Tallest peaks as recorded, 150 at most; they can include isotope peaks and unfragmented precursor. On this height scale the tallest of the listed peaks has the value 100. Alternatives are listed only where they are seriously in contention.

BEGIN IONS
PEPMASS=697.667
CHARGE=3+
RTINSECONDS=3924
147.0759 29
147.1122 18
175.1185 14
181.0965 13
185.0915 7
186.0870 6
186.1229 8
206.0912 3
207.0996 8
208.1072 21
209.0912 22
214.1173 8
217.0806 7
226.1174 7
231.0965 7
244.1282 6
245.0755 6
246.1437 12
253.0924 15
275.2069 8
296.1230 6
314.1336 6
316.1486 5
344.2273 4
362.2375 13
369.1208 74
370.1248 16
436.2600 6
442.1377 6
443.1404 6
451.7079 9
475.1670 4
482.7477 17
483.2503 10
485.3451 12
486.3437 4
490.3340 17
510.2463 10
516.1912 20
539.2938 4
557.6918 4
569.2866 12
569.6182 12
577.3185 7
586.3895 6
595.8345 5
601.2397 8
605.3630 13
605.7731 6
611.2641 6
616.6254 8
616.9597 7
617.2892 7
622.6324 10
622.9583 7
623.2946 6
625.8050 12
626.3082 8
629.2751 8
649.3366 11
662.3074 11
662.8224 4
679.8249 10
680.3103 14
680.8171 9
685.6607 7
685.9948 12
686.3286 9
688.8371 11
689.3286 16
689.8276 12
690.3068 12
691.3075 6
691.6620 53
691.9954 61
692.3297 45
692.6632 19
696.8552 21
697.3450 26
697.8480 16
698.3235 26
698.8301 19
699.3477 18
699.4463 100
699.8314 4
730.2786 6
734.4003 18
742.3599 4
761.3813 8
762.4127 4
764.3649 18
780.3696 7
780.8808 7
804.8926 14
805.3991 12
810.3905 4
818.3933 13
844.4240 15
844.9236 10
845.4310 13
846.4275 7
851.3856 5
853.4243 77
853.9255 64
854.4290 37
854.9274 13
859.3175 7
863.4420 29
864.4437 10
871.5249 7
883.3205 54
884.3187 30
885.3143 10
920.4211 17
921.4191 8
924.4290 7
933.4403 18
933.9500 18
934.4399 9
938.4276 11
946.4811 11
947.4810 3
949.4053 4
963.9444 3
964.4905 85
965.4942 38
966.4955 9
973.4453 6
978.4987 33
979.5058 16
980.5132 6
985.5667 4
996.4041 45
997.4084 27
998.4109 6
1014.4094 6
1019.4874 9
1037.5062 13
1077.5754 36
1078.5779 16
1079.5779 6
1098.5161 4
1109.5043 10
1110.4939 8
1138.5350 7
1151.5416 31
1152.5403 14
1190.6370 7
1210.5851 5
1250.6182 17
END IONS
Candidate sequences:
* QPC[Carbamidomethyl]PSESDIITEEDKSKK, high, 99%
Chemical formula: C86H143N23O35S
Monoisotopic mass: 2089.9838 Da
Share of listed intensity explained: 58%
From protein: PC4 and SFRS1-interacting protein (PSIP1, O75475)
Location: 202-219
Neutral mass: 2089.979 Da
Annotated peaks:
  147.1122 y1+
  275.2069 y2+
  362.2375 y3+
  490.3340 y4+
  605.3630 y5+
  734.4003 y6+
  863.4420 y7+
  964.4905 y8+
  482.7477 y8++
  1077.5754 y9+
  539.2938 y9++
  595.8345 y10++
  761.3813 y13++
  804.8926 y14++
  853.4243 y15++
  569.2866 y15+++
  933.4403 y16++
  622.6324 y16+++
  226.1174 b2+
  1014.4094 b9+
  344.2273 y3-H2O+
  946.4811 y8-H2O+
  844.4240 y15-H2O++
  924.4290 y16-H2O++
  973.4453 y17-NH3++
  208.1072 b2-H2O+
  209.0912 b2-NH3+
  369.1208 b3-NH3+
  883.3205 b8-H2O+
  996.4041 b9-H2O+
  963.9444 b17-H2O++
  691.6620 prec-H2O+++
  185.0915 int(PS)
  217.0806 int(SE)
  231.0965 int(TE)
  244.1282 int(DK)
  245.0755 int(ED)
  296.1230 int(PSE-H2O)
  314.1336 int(PSE)
  316.1486 int(SDI)
  475.1670 int(TEED)
  516.1912 int(PSESD)
  629.2751 int(PSESDI)
  370.1248 b3-NH3+ isotope
  483.2503 y8++ isotope
  569.6182 y15+++ isotope
  691.9954 prec-H2O+++ isotope
  692.3297 prec-H2O+++ 2nd isotope
  692.6632 prec-H2O+++ 3rd isotope
  805.3991 y14++ isotope
  844.9236 y15-H2O++ isotope
  845.4310 y15-H2O++ 2nd isotope
  853.9255 y15++ isotope
  854.4290 y15++ 2nd isotope
  854.9274 y15++ 3rd isotope
  864.4437 y7+ isotope
  884.3187 b8-H2O+ isotope
  885.3143 b8-H2O+ 2nd isotope
  933.9500 y16++ isotope
  947.4810 y8-H2O+ isotope
  965.4942 y8+ isotope
  966.4955 y8+ 2nd isotope
  997.4084 b9-H2O+ isotope
  998.4109 b9-H2O+ 2nd isotope
  1078.5779 y9+ isotope
  1079.5779 y9+ 2nd isotope

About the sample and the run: The sample was sourced from Homo sapiens. Sample details: strain: K562; treatment: none (nuclear proteome); extract: nuclear extract, FASP digest; method: label-free, UPS2 spike-in. The protease here was trypsin. The fragments were produced by HCD.